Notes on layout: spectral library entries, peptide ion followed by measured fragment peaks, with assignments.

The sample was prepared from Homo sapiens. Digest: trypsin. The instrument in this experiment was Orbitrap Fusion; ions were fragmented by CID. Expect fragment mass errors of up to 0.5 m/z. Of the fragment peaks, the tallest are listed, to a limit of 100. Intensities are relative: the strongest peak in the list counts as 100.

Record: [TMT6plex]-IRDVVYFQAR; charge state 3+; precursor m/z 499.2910
(158.1,5) (y1-NH3)
(175.1,11) (y1)
(229.2,4)
(230.2,6)
(246.2,4) (y2)
(250.3,17) (b2²⁺)
(259.2,22)
(271.9,30)
(283.2,5)
(297.8,6)
(307.7,95) (b3²⁺)
(308.4,8)
(315.3,4) (a1)
(334.9,7)
(342.4,6)
(343.3,10) (b1)
(344.4,3)
(347.5,16)
(357.3,21) (b4²⁺)
(360.4,4)
(372.0,4)
(374.3,14) (y3)
(375.3,3) (y3 13C)
(376.4,9)
(377.5,4)
(392.9,20)
(404.1,24)
(406.1,4)
(406.8,18) (b5²⁺)
(415.8,3)
(443.0,30)
(447.1,11)
(454.4,4)
(457.4,6)
(460.3,12)
(461.0,6)
(471.3,4) (a2)
(472.8,5)
(474.3,19)
(477.3,4)
(478.1,3)
(479.1,10)
(481.3,6) (b2-H2O)
(482.2,8) (b2-NH3)
(483.2,4)
(484.2,8)
(485.4,21)
(488.4,52) (b6²⁺)
(490.7,15)
(493.4,19) (prec-H2O³⁺)
(517.2,7)
(521.3,40) (y4)
(522.3,8) (y4 13C)
(523.4,3)
(525.1,14)
(548.1,11)
(560.5,6)
(561.9,39) (b7²⁺)
(570.4,17)
(576.3,9)
(577.4,7)
(582.2,4)
(594.3,6)
(597.4,20) (b3-NH3)
(598.3,3) (b3-NH3 13C)
(612.0,21)
(617.1,10)
(626.0,100) (b8²⁺)
(633.8,4)
(634.4,3)
(639.1,10)
(647.5,7)
(652.6,10)
(653.3,4)
(661.7,62) (b9²⁺)
(669.6,44)
(670.6,57)
(671.6,38)
(684.3,69) (y5)
(685.5,21) (y5 13C)
(689.3,6)
(696.4,33) (b4-NH3)
(697.5,4) (b4-NH3 13C)
(699.3,3)
(783.2,15) (y6)
(784.2,6) (y6 13C)
(785.3,5)
(795.3,14)
(796.4,4)
(802.4,6)
(812.6,6) (b5)
(842.2,3)
(882.3,29) (y7)
(883.3,9) (y7 13C)
(884.3,6)
(892.2,4)
(975.3,4)
(979.3,5)
(997.1,4)
(1122.5,4)
Assignment confidence: confident, 99%

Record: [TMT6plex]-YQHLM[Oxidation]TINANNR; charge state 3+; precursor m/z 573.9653
(180.2,2)
(230.3,1)
(261.2,2)
(307.5,4)
(315.8,15)
(316.4,3)
(329.2,2)
(329.8,42) (b3²⁺)
(344.3,2)
(362.3,2)
(365.3,1)
(372.3,9)
(386.4,32) (b4²⁺)
(393.2,4) (b1)
(403.2,5) (y3)
(405.5,1)
(410.3,2)
(428.0,10)
(436.6,3)
(451.1,3)
(457.3,2)
(459.9,41) (b5²⁺)
(466.4,3)
(469.3,12)
(474.3,9) (y4)
(475.5,5)
(478.4,3)
(487.4,2)
(488.5,6)
(490.6,1)
(491.4,2)
(492.4,2)
(493.5,3)
(496.5,3)
(499.8,2)
(500.5,1)
(501.4,37) (b6-H2O²⁺)
(502.7,1)
(510.4,11) (b6²⁺)
(511.8,2)
(520.3,1)
(521.3,25) (b2)
(522.9,14) (y9-H2O²⁺)
(526.0,3)
(530.7,2)
(532.0,11) (y9²⁺)
(535.0,2)
(538.8,9)
(540.9,9)
(541.9,10)
(543.8,5)
(544.8,3)
(546.9,32)
(548.9,2)
(551.0,1)
(553.0,100)
(556.4,4)
(558.0,14) (b7-H2O²⁺)
(559.5,6)
(562.3,18)
(565.2,5)
(568.1,13) (prec-H2O³⁺)
(588.3,35) (y5)
(589.3,6) (y5 13C)
(592.2,4)
(599.2,1)
(600.6,4)
(615.0,3)
(624.0,10) (b8²⁺)
(627.6,2)
(630.4,6) (a3)
(657.5,3)
(658.3,46) (b3)
(659.4,16)
(684.2,2)
(701.3,19) (y6)
(702.5,5)
(716.6,3)
(741.3,1)
(764.6,1)
(771.3,8) (b4)
(772.3,2) (b4 13C)
(773.3,3)
(774.4,1)
(781.4,2)
(782.7,6)
(784.2,4)
(785.3,2)
(802.3,39) (y7)
(803.5,9) (y7 13C)
(867.2,1)
(868.2,3)
(885.2,16)
(886.2,5)
(931.1,3)
(932.2,3)
(949.2,18)
(950.3,7)
(998.3,2)
(1062.2,2)
Assignment confidence: confident, 99%